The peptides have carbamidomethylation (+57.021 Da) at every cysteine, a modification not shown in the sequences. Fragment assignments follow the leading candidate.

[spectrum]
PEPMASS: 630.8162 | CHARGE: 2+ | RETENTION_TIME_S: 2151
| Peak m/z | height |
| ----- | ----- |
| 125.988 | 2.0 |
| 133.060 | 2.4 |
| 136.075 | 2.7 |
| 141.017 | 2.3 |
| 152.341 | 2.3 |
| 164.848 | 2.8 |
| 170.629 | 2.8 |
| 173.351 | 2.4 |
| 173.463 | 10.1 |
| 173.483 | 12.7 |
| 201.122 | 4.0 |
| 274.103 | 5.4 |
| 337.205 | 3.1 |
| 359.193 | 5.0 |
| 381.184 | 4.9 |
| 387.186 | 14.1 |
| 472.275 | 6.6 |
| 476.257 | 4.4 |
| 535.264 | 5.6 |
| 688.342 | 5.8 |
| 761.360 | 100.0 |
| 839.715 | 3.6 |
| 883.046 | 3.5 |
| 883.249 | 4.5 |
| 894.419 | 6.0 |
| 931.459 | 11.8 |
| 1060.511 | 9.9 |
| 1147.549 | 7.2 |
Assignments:
535.26	y4
761.36	y6
381.18	y6(2+)
931.46	y8
1060.51	y9
1147.55	y10
201.12	b2
387.19	b4
359.19	a4
274.10	int SEG
Possible identities:
1) ISEGLPELCSR, firm, 99%
PTMs: only the fixed ones
Elemental formula: C52H89N15O19S
Error: -0.1 ppm
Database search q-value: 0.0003
Stretches of unproven order: P6-E7, L8-R11

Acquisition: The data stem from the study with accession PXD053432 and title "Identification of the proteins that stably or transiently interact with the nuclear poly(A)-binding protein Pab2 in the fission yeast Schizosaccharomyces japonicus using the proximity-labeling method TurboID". The sample was prepared from Schizosaccharomyces japonicus. Conditions of this sample: material: vegetative cells; genotype: Pab2-TurboID fusion; treatment: bait: Pab2-TurboID proximity labeling; extract: streptavidin enrichment of biotinylated proteins. Proteins were cut into peptides with trypsin. Data were collected with HCD fragmentation on Orbitrap Fusion.